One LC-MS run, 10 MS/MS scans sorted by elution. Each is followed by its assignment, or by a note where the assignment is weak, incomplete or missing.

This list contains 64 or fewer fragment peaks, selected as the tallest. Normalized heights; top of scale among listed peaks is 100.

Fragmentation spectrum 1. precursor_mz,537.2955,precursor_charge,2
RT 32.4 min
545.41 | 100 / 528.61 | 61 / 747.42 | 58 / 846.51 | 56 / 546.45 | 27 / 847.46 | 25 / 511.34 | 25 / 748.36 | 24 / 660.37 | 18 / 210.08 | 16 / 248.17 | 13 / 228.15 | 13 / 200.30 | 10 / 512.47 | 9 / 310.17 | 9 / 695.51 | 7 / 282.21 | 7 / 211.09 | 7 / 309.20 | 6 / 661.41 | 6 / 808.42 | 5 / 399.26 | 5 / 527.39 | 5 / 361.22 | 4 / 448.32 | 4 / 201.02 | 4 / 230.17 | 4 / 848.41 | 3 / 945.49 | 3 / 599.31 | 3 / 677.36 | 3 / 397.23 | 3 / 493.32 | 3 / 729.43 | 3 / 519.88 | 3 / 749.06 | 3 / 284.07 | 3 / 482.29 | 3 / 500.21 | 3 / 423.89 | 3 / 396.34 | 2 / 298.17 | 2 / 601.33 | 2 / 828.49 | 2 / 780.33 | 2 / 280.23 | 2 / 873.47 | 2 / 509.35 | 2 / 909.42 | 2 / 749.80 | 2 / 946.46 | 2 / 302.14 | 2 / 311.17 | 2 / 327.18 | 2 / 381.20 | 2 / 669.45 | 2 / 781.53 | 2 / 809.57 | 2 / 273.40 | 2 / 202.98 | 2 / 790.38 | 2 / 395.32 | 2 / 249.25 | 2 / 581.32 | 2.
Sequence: QVVSDPSLTK
Reliability: 99%
Alternatives: none found
Intensity explained: 84%; Observed mass: 1072.576 Da
Marked peaks:
m/z 545.41: y5
m/z 528.61: precursor-H2O++
m/z 747.42: y7
m/z 846.51: y8
m/z 546.45: y5 13C
m/z 847.46: y8 13C
m/z 511.34: b5-H2O
m/z 748.36: y7 13C
m/z 660.37: y6
m/z 210.08: b2-H2O
m/z 248.17: y2
m/z 228.15: b2
m/z 200.30: a2
m/z 512.47: b5-H2O 13C
m/z 310.17: b3-NH3
m/z 309.20: b3-H2O
m/z 661.41: y6 13C
m/z 808.42: b8-H2O
m/z 527.39: y5-H2O
m/z 361.22: y3
m/z 448.32: y4
m/z 230.17: y2-H2O
m/z 945.49: y9
m/z 397.23: b4-NH3
m/z 729.43: y7-H2O
m/z 396.34: b4-H2O
m/z 828.49: y8-H2O
m/z 909.42: b9-H2O
m/z 946.46: y9 13C
m/z 327.18: b3

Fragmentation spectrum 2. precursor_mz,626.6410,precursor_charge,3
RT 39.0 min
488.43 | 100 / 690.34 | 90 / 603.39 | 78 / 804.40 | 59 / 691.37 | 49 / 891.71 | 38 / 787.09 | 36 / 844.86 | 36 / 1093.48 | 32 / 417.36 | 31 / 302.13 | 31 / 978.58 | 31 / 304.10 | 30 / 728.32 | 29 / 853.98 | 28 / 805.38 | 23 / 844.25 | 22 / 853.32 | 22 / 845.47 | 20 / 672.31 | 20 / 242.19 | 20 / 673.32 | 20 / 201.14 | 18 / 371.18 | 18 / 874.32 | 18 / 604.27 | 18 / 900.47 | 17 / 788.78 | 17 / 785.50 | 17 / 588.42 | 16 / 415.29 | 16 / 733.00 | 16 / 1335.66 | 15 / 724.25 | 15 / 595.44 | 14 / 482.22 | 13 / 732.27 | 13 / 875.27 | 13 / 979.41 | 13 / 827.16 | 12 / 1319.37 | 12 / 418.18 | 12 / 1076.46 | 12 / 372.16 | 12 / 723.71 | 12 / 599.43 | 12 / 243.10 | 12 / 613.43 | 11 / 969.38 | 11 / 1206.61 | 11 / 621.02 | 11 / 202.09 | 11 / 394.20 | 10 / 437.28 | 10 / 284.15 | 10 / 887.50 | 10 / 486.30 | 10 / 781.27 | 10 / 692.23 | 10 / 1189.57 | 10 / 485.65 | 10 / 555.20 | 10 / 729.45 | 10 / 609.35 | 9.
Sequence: TAELKELDSSNSDAIER
Reliability: 99%
Alternatives: none found
Intensity explained: 58%; Observed mass: 1876.901 Da
Marked peaks:
m/z 488.43: y4
m/z 690.34: y6
m/z 603.39: y5
m/z 804.40: y7
m/z 691.37: y6 13C
m/z 891.71: y8
m/z 1093.48: y10
m/z 417.36: y3
m/z 302.13: b3
m/z 978.58: y9
m/z 304.10: y2
m/z 805.38: y7 13C
m/z 853.32: y15++
m/z 672.31: b6 or y6-H2O
m/z 604.27: y5 13C
m/z 900.47: b8
m/z 788.78: y14++
m/z 785.50: b7
m/z 415.29: b4
m/z 1335.66: y12
m/z 732.27: y13++
m/z 979.41: y9 13C
m/z 418.18: y3 13C
m/z 1206.61: y11
m/z 621.02: precursor-H2O+++
m/z 284.15: b3-H2O

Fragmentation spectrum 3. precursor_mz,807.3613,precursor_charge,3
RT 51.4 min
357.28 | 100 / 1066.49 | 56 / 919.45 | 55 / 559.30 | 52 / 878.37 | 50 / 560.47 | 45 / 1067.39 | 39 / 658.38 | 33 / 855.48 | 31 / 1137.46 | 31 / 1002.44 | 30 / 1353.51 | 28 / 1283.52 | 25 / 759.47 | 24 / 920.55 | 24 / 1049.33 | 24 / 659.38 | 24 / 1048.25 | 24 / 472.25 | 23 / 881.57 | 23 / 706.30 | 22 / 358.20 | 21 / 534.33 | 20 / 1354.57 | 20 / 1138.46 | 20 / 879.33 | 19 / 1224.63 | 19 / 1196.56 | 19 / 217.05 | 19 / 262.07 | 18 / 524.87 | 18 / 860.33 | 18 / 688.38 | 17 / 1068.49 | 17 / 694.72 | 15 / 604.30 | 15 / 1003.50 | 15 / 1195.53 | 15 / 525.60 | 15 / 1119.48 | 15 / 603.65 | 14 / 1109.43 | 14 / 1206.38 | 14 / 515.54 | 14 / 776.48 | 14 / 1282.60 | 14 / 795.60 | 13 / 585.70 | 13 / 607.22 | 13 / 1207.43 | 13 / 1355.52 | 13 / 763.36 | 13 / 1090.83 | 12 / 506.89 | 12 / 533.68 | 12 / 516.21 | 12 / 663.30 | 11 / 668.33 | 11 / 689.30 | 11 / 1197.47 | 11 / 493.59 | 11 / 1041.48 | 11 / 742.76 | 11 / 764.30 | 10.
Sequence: ESGRFEGDTSASEFNM(+15.99)VSDPLK via the M+1 peak
Reliability: 80%
Alternatives: ESGRFEGDTSASEFN(+0.98)M(+15.99)VSDPLK [20%]
A deamidated peptide is hard to tell from a heavier isotope of the unmodified one.
Observed mass: 2419.062 Da (M+1 peak)
Marked peaks (top candidate):
m/z 357.28: y3
m/z 1066.49: y9
m/z 919.45: y8
m/z 559.30: y5
m/z 878.37: b8
m/z 1067.39: y9 13C
m/z 658.38: y6
m/z 1137.46: b11
m/z 1353.51: b13
m/z 920.55: y8 13C
m/z 472.25: y4
m/z 881.57: b16++
m/z 706.30: b6
m/z 358.20: y3 13C
m/z 1354.57: b13 13C
m/z 1138.46: b11 13C
m/z 879.33: b8 13C
m/z 1224.63: b12
m/z 217.05: b2
m/z 860.33: b8-H2O
m/z 1195.53: y10
m/z 1119.48: b11-H2O
m/z 1282.60: y11
m/z 763.36: b7
m/z 533.68: b10++ or y9++
m/z 668.33: b13-H2O++ or y12-H2O++

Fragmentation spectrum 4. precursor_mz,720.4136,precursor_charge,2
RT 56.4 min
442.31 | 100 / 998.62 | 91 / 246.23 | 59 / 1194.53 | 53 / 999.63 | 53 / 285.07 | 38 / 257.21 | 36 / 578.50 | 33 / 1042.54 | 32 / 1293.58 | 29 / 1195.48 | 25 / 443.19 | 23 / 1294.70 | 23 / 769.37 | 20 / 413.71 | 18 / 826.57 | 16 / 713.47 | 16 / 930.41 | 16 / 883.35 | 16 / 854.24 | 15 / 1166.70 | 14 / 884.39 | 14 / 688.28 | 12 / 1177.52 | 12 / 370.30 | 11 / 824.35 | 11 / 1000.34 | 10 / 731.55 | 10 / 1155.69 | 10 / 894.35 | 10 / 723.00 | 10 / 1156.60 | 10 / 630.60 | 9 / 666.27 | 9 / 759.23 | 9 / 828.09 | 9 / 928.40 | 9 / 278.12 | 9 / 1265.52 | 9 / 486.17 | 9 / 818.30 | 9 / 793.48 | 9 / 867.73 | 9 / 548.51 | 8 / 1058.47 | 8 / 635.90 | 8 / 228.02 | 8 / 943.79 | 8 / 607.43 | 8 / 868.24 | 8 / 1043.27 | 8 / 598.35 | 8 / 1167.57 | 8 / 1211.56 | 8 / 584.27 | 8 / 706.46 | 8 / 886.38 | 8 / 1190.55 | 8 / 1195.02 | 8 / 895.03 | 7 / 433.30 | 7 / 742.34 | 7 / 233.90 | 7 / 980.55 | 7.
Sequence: GGGLISELRDPVVK
Reliability: 99%
Alternatives: none found
Intensity explained: 63%; Observed mass: 1438.813 Da
Marked peaks:
m/z 442.31: y4
m/z 998.62: b10
m/z 246.23: y2
m/z 1194.53: b12
m/z 999.63: b10 13C
m/z 285.07: b4
m/z 257.21: a4
m/z 578.50: y10++
m/z 1042.54: y9
m/z 1293.58: b13
m/z 443.19: y4 13C
m/z 1294.70: b13 13C
m/z 413.71: y7++
m/z 826.57: y7
m/z 713.47: y6
m/z 883.35: b9
m/z 1177.52: b12-NH3
m/z 370.30: a5
m/z 1155.69: y10
m/z 548.51: b11++
m/z 228.02: y2-H2O
m/z 433.30: b9-H2O++
m/z 980.55: b10-H2O

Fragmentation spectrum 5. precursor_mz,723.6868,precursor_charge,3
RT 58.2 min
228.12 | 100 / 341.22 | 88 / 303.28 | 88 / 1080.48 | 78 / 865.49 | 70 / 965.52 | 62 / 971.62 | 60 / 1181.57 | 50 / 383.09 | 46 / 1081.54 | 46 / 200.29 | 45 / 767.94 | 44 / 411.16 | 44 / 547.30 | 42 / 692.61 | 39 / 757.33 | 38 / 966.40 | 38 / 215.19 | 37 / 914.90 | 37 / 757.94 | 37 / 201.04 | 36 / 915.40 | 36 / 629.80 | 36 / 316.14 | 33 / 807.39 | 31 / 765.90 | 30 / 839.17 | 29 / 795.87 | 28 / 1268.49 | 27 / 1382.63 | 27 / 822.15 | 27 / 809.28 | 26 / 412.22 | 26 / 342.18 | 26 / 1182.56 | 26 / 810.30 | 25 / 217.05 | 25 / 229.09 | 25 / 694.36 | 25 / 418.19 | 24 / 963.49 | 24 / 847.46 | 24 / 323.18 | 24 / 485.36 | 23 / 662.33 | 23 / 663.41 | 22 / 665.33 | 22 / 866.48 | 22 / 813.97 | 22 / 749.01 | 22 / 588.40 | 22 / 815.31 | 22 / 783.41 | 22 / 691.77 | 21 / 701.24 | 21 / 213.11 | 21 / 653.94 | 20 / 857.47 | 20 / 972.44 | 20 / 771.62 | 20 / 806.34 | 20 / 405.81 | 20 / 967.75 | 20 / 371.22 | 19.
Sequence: NLLVTDMNSTN(+0.98)GTFIEDKR
Reliability: 95%
Alternatives: none found
Intensity explained: 47%; Observed mass: 2168.039 Da
Marked peaks:
m/z 228.12: b2
m/z 341.22: b3
m/z 303.28: y2
m/z 1080.48: y9
m/z 865.49: y15++
m/z 965.52: y8
m/z 971.62: y17++
m/z 1181.57: y10
m/z 1081.54: y9 13C
m/z 547.30: y4
m/z 757.33: y13++
m/z 966.40: y8 13C
m/z 914.90: y16++
m/z 807.39: y6
m/z 1268.49: y11
m/z 1382.63: y12
m/z 1182.56: y10 13C
m/z 418.19: y3
m/z 323.18: b3-H2O
m/z 815.31: y14++
m/z 691.77: y12++
m/z 806.34: y14-NH3++ or y14-H2O++

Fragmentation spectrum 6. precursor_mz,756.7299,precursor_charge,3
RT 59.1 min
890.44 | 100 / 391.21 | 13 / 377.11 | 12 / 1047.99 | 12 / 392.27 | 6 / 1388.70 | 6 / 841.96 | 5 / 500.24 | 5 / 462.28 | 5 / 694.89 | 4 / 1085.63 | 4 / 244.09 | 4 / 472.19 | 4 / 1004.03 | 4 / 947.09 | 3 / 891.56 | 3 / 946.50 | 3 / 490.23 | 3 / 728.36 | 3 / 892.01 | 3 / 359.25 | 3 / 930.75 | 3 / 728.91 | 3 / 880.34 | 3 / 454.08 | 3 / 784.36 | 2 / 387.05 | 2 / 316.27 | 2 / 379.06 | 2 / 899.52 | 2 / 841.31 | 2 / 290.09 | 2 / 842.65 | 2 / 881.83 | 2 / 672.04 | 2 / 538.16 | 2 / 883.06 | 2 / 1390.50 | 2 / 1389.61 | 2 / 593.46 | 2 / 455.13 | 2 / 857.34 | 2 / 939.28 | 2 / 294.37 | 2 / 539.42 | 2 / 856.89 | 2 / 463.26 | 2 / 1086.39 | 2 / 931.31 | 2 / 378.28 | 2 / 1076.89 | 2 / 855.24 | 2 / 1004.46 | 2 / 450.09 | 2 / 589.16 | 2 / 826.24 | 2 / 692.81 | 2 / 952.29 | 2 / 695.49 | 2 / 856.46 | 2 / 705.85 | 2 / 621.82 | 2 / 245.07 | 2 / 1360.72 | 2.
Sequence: SSSDLPLLRPHGGAPASSFPFK
Reliability: 99%
Alternatives: none found
Intensity explained: 62%; Observed mass: 2267.168 Da
Marked peaks:
m/z 890.44: y17++
m/z 391.21: y3
m/z 377.11: b4
m/z 1047.99: y20++
m/z 1388.70: b14
m/z 841.96: y16++
m/z 694.89: b14++
m/z 244.09: b3-H2O
m/z 472.19: b5-H2O
m/z 1004.03: y19++
m/z 946.50: y18++
m/z 490.23: b5
m/z 728.36: y14++
m/z 880.34: y8
m/z 538.16: y4
m/z 1389.61: b14 13C
m/z 378.28: b4 13C

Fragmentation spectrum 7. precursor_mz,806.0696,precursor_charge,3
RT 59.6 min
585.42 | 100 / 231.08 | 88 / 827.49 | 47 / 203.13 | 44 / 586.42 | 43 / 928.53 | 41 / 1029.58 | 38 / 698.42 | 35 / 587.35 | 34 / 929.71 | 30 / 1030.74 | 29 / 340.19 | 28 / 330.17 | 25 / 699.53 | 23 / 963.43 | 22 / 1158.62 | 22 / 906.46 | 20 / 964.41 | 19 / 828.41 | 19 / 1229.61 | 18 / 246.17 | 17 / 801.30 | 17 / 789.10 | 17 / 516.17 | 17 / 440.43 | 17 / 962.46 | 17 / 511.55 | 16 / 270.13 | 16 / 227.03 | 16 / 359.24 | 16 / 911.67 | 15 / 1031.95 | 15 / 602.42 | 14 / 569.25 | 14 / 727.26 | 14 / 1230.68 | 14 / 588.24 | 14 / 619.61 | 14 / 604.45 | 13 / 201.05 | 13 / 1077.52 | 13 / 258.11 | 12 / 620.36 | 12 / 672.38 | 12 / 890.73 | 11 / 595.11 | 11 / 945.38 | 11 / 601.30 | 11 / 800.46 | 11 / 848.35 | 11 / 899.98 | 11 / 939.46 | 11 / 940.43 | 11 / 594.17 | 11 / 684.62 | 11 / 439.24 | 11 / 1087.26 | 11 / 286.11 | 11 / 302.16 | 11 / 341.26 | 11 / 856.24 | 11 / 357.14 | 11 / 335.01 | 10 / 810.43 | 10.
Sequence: TEVGEAPATTTEAETTELPEIVK
Reliability: 99%
Alternatives: none found
Intensity explained: 52%; Observed mass: 2415.187 Da
Marked peaks:
m/z 585.42: y5
m/z 231.08: b2
m/z 827.49: y7
m/z 203.13: a2
m/z 586.42: y5 13C
m/z 928.53: y8
m/z 1029.58: y9
m/z 698.42: y6
m/z 929.71: y8 13C
m/z 1030.74: y9 13C
m/z 330.17: b3
m/z 1158.62: y10
m/z 1229.61: y11
m/z 246.17: y2
m/z 516.17: b5
m/z 359.24: y3
m/z 569.25: b6-H2O
m/z 1230.68: y11 13C
m/z 939.46: b10-H2O
m/z 594.17: b12++
m/z 302.16: a3
m/z 810.43: y7-NH3

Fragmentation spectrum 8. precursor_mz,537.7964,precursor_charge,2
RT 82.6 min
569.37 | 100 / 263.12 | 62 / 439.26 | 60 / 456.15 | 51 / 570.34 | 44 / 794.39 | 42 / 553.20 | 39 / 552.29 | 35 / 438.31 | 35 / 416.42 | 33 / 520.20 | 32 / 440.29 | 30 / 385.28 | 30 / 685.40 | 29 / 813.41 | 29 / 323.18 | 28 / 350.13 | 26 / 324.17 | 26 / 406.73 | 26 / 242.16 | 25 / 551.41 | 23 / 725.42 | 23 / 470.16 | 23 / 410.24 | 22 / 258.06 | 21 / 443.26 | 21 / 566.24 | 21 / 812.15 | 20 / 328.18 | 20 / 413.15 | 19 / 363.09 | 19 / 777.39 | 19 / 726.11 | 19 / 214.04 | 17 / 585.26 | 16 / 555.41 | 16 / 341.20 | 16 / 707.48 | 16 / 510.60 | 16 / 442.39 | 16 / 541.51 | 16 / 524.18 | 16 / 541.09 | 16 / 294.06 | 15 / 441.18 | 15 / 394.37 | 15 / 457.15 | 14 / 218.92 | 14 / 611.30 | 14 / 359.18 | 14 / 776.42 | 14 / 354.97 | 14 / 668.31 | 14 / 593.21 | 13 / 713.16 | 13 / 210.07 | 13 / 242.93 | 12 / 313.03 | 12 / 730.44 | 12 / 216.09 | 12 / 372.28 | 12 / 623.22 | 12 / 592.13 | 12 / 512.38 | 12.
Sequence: QLVDIVGSML
Reliability: 99%
Alternatives: none found
Intensity explained: 40%; Observed mass: 1073.578 Da
Marked peaks:
m/z 569.37: b5
m/z 263.12: y2
m/z 439.26: b4-NH3
m/z 456.15: b4
m/z 570.34: b5 13C
m/z 794.39: b8-H2O
m/z 552.29: b5-NH3
m/z 438.31: b4-H2O
m/z 323.18: b3-H2O
m/z 350.13: y3
m/z 242.16: b2
m/z 725.42: b7
m/z 214.04: a2
m/z 341.20: b3
m/z 457.15: b4 13C
m/z 668.31: b6

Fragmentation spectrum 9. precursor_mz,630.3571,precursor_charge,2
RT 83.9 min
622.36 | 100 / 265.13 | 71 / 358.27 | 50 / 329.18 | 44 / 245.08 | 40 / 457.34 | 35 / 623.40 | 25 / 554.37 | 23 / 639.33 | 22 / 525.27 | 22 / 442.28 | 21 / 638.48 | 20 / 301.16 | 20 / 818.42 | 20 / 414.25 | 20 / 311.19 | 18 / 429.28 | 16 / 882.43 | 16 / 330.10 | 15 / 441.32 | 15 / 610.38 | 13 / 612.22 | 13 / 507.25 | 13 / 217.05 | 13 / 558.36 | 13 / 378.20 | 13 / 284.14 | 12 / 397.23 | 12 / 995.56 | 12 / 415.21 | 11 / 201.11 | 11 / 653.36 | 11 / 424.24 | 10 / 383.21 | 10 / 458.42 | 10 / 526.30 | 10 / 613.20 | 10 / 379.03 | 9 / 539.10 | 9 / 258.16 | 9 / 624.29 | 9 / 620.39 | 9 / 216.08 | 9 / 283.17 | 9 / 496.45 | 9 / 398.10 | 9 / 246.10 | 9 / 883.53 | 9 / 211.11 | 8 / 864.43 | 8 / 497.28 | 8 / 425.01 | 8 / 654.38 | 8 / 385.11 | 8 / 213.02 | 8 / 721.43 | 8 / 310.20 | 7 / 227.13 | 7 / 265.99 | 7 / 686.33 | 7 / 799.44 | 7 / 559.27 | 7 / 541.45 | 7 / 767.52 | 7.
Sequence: IGSALPVPFIVM(+15.99)
Reliability: 99%
Alternatives: none found
Intensity explained: 50%; Observed mass: 1258.700 Da
Marked peaks:
m/z 622.36: y5
m/z 265.13: y2
m/z 329.18: b4
m/z 623.40: y5 13C
m/z 525.27: y4
m/z 442.28: b5
m/z 638.48: b7
m/z 301.16: a4
m/z 818.42: y7
m/z 414.25: a5
m/z 311.19: b4-H2O
m/z 882.43: b9
m/z 610.38: a7
m/z 507.25: y4-H2O
m/z 378.20: y3
m/z 995.56: b10
m/z 424.24: b5-H2O
m/z 526.30: y4 13C
m/z 258.16: b3
m/z 620.39: b7-H2O
m/z 883.53: b9 13C
m/z 864.43: b9-H2O
m/z 721.43: y6

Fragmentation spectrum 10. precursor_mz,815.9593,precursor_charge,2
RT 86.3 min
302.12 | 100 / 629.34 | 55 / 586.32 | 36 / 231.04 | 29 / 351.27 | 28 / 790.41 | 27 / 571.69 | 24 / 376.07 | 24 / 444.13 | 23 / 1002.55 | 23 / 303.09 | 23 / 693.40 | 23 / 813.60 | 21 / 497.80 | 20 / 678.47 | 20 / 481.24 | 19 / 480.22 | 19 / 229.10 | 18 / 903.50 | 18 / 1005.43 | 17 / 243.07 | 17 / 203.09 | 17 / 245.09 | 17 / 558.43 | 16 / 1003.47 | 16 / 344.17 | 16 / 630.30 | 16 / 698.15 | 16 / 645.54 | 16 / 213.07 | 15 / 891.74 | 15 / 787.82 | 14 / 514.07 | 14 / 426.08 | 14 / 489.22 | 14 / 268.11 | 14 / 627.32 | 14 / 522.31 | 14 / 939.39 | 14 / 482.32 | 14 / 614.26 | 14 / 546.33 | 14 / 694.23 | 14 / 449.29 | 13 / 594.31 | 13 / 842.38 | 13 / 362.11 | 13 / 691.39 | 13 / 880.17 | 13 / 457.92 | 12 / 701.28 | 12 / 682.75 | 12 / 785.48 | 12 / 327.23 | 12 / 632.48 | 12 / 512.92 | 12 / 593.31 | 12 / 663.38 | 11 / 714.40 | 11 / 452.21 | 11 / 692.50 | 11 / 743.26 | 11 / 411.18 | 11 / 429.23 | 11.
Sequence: IVYIGM(+15.99)PLVPAVTEL
Reliability: 99%
Alternatives: none found
Intensity explained: 23%; Observed mass: 1629.904 Da
Marked peaks:
m/z 629.34: y6
m/z 790.41: b7
m/z 376.07: b3
m/z 1002.55: b9
m/z 693.40: b6
m/z 903.50: b8
m/z 1003.47: b9 13C
m/z 344.17: y3-H2O
m/z 630.30: y6 13C
m/z 213.07: b2
m/z 489.22: b4
m/z 546.33: b5
m/z 362.11: y3

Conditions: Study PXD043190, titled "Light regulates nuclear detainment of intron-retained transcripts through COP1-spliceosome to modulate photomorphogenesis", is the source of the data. The sample is from Arabidopsis thaliana. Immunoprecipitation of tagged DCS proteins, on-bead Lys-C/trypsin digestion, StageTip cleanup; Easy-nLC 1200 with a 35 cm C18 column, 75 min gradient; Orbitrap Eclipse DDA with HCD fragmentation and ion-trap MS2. Protease used: trypsin. The method of fragmentation was HCD. Fragment masses are of low resolution, good to about 0.5 m/z.